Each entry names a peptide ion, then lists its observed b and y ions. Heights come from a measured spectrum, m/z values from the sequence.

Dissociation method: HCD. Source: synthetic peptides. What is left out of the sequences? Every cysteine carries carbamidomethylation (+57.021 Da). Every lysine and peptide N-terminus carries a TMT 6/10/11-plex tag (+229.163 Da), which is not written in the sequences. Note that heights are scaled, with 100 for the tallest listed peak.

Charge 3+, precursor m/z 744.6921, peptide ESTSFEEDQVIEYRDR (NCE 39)
175.119 100.0 y1
634.325 73.0 b4
539.786 65.0 y8 2+
781.393 49.0 b5
305.159 47.0 y4 2+
910.436 38.0 b6
359.213 34.0 b1
1154.505 29.0 b8
547.292 24.0 b3
1039.478 23.0 b7
446.245 18.0 b2
290.146 17.0 y2
597.299 15.0 y9 2+
426.222 13.0 y6 2+
661.820 12.0 y10 2+
851.437 11.0 y6
1029.479 11.0 b15 2+
475.756 10.0 y7 2+
609.310 10.0 y4
937.432 10.0 y15 2+
1282.564 9.0 b9
738.353 5.0 y5
1078.564 5.0 y8
843.392 4.0 y13 2+
950.505 4.0 y7
799.876 3.0 y12 2+
893.915 2.0 y14 2+

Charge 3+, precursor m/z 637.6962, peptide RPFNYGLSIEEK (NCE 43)
634.361 100.0 y3
376.276 84.0 y1
482.764 84.0 b6 2+
505.318 73.0 y2
582.822 41.0 b8 2+
834.477 38.0 y5
539.306 34.0 b7 2+
964.520 30.0 b6
386.271 27.0 b1
747.445 25.0 y4
372.721 24.0 b4 2+
454.253 14.0 b5 2+
744.435 14.0 b4
1164.636 10.0 b8
703.885 7.0 b10 2+
1004.583 7.0 y7
1077.604 6.0 b7
630.393 5.0 b3
639.364 5.0 b9 2+
193.639 4.0 b1 2+
907.499 4.0 b5
315.700 3.0 b3 2+
768.406 2.0 b11 2+
1277.720 2.0 b9
1406.763 2.0 b10

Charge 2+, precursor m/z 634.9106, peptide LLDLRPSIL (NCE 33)
571.365 100.0 b3
698.456 58.0 y6
420.779 27.0 b5 2+
343.254 14.0 b1
569.363 10.0 b8 2+
429.271 9.0 y4
456.338 4.0 b2
512.821 4.0 b7 2+
585.372 4.0 y5
245.186 3.0 y2
926.567 3.0 y8
684.449 2.0 b4
813.483 2.0 y7
840.550 1.0 b5

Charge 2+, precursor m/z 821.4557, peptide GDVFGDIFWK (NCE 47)
402.219 100.0 b2
820.404 48.0 b6
376.276 22.0 y1
501.287 17.0 b3
562.355 11.0 y2
287.192 10.0 b1
648.355 6.0 b4
705.377 5.0 b5
709.423 5.0 y3
933.488 4.0 b7
822.508 2.0 y4

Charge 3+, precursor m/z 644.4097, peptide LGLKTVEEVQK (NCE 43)
376.276 100.0 y1
504.334 70.0 y2
343.254 62.0 b1
664.913 60.0 b8 2+
600.392 57.0 b7 2+
400.276 54.0 b2
486.336 48.0 b5 2+
603.403 44.0 y3
435.812 35.0 b4 2+
513.360 35.0 b3
861.488 33.0 y5
732.445 29.0 y4
535.871 26.0 b6 2+
714.447 22.0 b9 2+
794.987 19.0 y10 2+
1061.604 17.0 y7
960.556 14.0 y6
709.935 8.0 y8 2+
778.477 8.0 b10 2+
1199.776 7.0 b7
1328.819 7.0 b8
870.618 6.0 b4
971.665 6.0 b5
766.477 4.0 y9 2+
1070.734 4.0 b6

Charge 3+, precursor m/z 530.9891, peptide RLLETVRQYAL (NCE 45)
549.353 100.0 b7 2+
132.102 91.1 y1
421.768 71.1 b5 2+
193.639 68.9 b1 2+
371.245 55.6 b4 2+
471.303 55.6 b6 2+
203.139 33.3 y2
650.362 24.4 y5
850.478 24.4 y7
979.521 22.2 y8
386.271 17.8 b1
842.530 17.8 b5
306.723 15.6 b3 2+
1092.605 15.6 y9
741.482 13.3 b4
941.598 13.3 b6
250.181 6.7 b2 2+

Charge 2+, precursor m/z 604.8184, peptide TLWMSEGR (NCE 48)
444.302 100.0 b2
232.140 98.0 y2
331.218 94.0 b1
175.119 66.0 y1
630.381 44.0 b3
290.131 18.0 y5 2+
579.255 16.0 y5
761.422 14.0 b4
448.215 12.0 y4
765.335 10.0 y6
361.183 8.0 y3
878.419 5.0 y7
848.454 4.0 b5

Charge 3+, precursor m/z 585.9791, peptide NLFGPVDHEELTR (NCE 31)
661.387 100.0 b4
392.701 57.0 y6 2+
647.336 57.0 y5
899.422 50.0 y7
972.535 48.0 b7
784.395 37.0 y6
457.297 31.0 b2
518.293 29.0 y4
604.366 29.0 b3
450.215 26.0 y7 2+
548.275 25.0 y9 2+
555.301 23.0 b8 2+
684.343 23.0 b10 2+
576.786 19.0 y10 2+
619.822 18.0 b9 2+
857.508 16.0 b6
175.119 15.0 y1
998.490 13.0 y8
389.251 11.0 y3
1152.564 10.0 y10
344.213 9.0 b1
740.885 9.0 b11 2+
1095.543 7.0 y9
276.167 5.0 y2
650.320 4.0 y11 2+
791.409 4.0 b12 2+
706.862 3.0 y12 2+
499.749 1.0 y8 2+
1299.633 1.0 y11

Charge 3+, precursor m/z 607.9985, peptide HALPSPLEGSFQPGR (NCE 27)
551.350 100.0 b3
544.280 60.0 y10 2+
748.374 59.0 y7
735.435 45.0 b5
877.416 42.0 y8
329.193 35.0 y3
438.266 23.0 b2
368.221 20.0 b5 2+
473.290 19.0 b7 2+
537.811 19.0 b8 2+
636.323 15.0 y12 2+
604.320 14.0 y5
691.352 14.0 y6
416.748 11.0 b6 2+
457.252 11.0 y4
1087.553 11.0 y10
990.500 10.0 y9
276.179 9.0 b3 2+
367.229 8.0 b1
566.322 8.0 b9 2+
609.838 5.0 b10 2+
324.705 4.0 b4 2+
945.572 4.0 b7
175.119 3.0 y1
1174.585 3.0 y11
587.796 2.0 y11 2+
747.401 2.0 b12 2+
219.637 1.0 b2 2+
232.140 1.0 y2
302.664 1.0 y5 2+
648.403 1.0 b4
1074.615 1.0 b8
1271.638 1.0 y12

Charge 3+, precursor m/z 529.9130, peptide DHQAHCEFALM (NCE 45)
681.352 100.0 b4
409.709 80.0 b5 2+
150.058 78.0 y1
610.315 73.0 b3
345.197 51.0 b1
489.724 47.0 b6 2+
482.256 46.0 b2
554.246 37.0 b7 2+
305.661 34.0 b3 2+
341.180 24.0 b4 2+
818.411 13.0 b5
263.142 10.0 y2
627.780 4.0 b8 2+
241.632 3.0 b2 2+
553.742 3.0 y9 2+

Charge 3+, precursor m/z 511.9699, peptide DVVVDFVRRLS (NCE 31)
389.240 100.0 y6 2+
757.429 32.0 b5
543.334 19.0 b3
444.266 8.0 b2
595.356 5.0 y10 2+
642.402 4.0 b4
345.197 3.0 b1
315.706 1.0 y5 2+
375.235 1.0 y3
446.754 1.0 y7 2+
545.822 1.0 y9 2+
580.337 1.0 b8 2+
904.498 1.0 b6

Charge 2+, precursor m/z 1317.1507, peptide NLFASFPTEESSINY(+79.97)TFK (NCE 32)
909.503 100.0 b6
762.435 85.0 b5
675.403 70.0 b4
604.366 65.0 b3
1724.798 57.0 y12
457.297 54.0 b2
376.276 52.0 y1
344.213 35.0 b1
523.344 31.0 y2
981.464 29.0 y5
624.392 28.0 y3
1181.581 15.0 y7
1365.689 14.0 b10
1236.646 13.0 b9
867.422 12.0 y4
1871.867 11.0 y13
1958.899 10.0 y14
862.903 8.0 y12 2+
1094.548 8.0 y6
1107.604 8.0 b8
1397.655 8.0 y9
1452.721 6.0 b11
1526.698 5.0 y10